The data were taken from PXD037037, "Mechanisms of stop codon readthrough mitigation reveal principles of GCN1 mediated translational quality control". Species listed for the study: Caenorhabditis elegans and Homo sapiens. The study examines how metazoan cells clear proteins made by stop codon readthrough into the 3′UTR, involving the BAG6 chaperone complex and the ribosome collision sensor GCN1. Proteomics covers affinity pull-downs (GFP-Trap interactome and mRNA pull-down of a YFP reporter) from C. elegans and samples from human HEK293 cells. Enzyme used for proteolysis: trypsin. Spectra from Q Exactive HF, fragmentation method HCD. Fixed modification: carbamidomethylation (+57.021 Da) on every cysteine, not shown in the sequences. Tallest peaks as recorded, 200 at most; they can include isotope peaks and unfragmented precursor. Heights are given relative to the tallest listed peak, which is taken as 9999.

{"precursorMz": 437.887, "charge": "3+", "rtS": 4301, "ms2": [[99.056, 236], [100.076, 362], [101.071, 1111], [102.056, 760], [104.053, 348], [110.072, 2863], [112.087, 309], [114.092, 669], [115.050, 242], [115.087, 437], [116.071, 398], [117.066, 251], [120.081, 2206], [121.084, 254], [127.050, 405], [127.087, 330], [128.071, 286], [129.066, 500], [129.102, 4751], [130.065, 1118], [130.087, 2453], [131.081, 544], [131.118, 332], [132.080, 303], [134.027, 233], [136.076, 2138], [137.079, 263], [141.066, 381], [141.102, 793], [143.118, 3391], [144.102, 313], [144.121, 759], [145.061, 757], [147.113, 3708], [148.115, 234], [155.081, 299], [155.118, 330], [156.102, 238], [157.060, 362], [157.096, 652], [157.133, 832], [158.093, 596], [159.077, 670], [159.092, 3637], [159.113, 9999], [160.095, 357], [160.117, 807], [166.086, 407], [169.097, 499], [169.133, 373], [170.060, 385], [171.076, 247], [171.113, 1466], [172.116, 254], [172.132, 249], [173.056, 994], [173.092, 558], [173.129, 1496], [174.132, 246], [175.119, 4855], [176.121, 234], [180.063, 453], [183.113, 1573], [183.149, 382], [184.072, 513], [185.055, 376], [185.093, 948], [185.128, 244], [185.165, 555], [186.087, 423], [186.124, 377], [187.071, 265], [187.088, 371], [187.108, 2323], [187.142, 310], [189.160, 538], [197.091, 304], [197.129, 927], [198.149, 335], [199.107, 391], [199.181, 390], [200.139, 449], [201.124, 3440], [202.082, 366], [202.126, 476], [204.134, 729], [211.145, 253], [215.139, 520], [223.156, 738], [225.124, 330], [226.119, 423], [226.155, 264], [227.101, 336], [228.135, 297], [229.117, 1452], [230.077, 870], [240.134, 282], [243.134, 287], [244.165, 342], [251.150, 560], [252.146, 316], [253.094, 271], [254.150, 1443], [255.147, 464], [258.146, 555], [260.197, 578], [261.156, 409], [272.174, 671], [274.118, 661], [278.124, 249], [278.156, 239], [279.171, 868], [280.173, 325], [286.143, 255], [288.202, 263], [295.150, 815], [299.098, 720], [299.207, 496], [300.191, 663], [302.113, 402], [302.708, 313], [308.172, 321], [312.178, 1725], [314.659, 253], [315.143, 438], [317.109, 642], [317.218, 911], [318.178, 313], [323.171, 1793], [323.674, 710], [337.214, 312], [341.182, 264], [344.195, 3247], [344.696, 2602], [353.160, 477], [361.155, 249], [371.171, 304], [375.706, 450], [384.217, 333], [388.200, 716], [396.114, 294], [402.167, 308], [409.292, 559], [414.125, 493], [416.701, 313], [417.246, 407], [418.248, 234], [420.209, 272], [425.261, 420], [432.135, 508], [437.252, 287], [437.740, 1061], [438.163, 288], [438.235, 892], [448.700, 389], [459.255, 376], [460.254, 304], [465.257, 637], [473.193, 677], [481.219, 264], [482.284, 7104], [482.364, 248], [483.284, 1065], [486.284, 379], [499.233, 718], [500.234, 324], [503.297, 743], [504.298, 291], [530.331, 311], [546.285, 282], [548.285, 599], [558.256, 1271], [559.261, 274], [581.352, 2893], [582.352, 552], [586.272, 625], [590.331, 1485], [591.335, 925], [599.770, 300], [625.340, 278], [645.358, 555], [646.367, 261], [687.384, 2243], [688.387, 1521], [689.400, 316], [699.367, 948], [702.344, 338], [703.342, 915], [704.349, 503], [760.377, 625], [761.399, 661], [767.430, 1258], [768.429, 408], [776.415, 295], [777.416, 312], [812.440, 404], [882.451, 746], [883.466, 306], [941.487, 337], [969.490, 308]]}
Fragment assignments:
y1: 175.12
y2: 312.18
y3: 425.26
y4: 482.28
y5: 581.35
y6: 767.43
y6++: 384.22
y7: 882.45
y8: 969.49
b2: 229.12
b3: 286.14
y1-NH3: 158.09
y2-NH3: 295.15
y4-NH3: 465.26
y6-NH3++: 375.71
a2: 201.12
a3: 258.15
int GGS-H2O: 184.07
int GGS: 202.08
int DGG: 230.08
int GIH: 308.17
int DGGS: 317.11
imm. H: 110.07
imm. R-NH3: 112.09
imm. W: 159.09
imm. W 13C: 160.10
y1 13C: 176.12
a2 13C: 202.13
y4 13C: 483.28
y5 13C: 582.35
y6 13C: 768.43
Assignment: IDGGSDWVGIHR
Estimated confidence: 0.99
Modified residues: none | Molecular formula: C57H86N18O18 | Theoretical neutral mass: 1310.6367 Da | Matched intensity: 25% | Cleavages seen: 10 of 11 | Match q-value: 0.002 | Protein match: Xylosyltransferase sqv-6 (sqv-6, Q965Q8) | Residues: 393-404 | Species: Caenorhabditis elegans